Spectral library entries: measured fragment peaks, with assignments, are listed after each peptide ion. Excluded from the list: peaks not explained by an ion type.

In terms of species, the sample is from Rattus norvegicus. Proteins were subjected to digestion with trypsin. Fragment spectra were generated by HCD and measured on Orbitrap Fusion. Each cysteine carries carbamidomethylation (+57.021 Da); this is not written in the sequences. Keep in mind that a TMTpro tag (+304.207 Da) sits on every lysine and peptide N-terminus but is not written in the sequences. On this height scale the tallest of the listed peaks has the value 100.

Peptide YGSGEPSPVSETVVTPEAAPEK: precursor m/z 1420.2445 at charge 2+
677.41: 100% (y3) / 798.39: 46% (b5) /
1045.58: 34% (y7) / 451.32: 31% (y1) /
748.45: 28% (y4) / 468.28: 20% (b1) /
982.48: 15% (b7) / 305.21: 14% (tag ion) /
770.40: 12% (a5) / 1146.63: 12% (y8) /
819.49: 10% (y5) / 612.33: 9% (b3) /
669.35: 9% (b4) / 440.28: 9% (a1) /
1178.60: 7% (b9) / 381.21: 5% (int. PSPV) /
954.48: 5% (a7) / 525.30: 5% (b2) /
964.47: 5% (b7-H2O) / 227.10: 5% (int. EP) /
514.25: 4% (int. PVSET) / 584.34: 4% (a3) /
298.14: 4% (int. PEA) / 895.45: 4% (b6) /
1496.72: 3% (b12 isotope) / 1495.72: 3% (b12) /
1150.61: 3% (a9) / 580.36: 3% (y2) /
369.18: 3% (int. PEAA) / 597.29: 3% (int. PSPVSE) /
399.19: 3% (int. TPEA) / 413.20: 3% (int. PVSE) /
169.13: 2% (int. PV-CO) / 197.13: 2% (int. PV) /
659.40: 2% (y3-H2O) / 185.09: 2% (int. PS) /
1265.63: 2% (b10) / 562.35: 2% (y2-H2O) /
199.11: 2% (int. TP)
Posterior probability: 99%

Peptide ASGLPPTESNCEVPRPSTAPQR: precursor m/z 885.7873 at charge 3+
633.39: 100% (b4) / 1011.99: 88% (y18++) /
605.39: 52% (a4) / 376.25: 41% (b1) /
175.12: 39% (y1) / 520.31: 35% (b3) /
305.21: 33% (tag ion) / 554.81: 31% (y10++) /
756.40: 30% (y7) / 799.89: 29% (y14++) /
1003.47: 28% (y18-NH3++) / 992.53: 27% (y9-NH3) /
226.12: 20% (int. PQ) / 383.20: 18% (y3-NH3) /
1002.98: 18% (y18-H2O++) / 463.28: 16% (b2) /
1140.55: 15% (y21++) / 400.23: 14% (y3) /
348.26: 14% (a1) / 963.46: 13% (y17++) /
1097.04: 11% (y20++) / 505.28: 10% (y9++) /
425.20: 7% (int. PPTE)
Posterior probability: 99%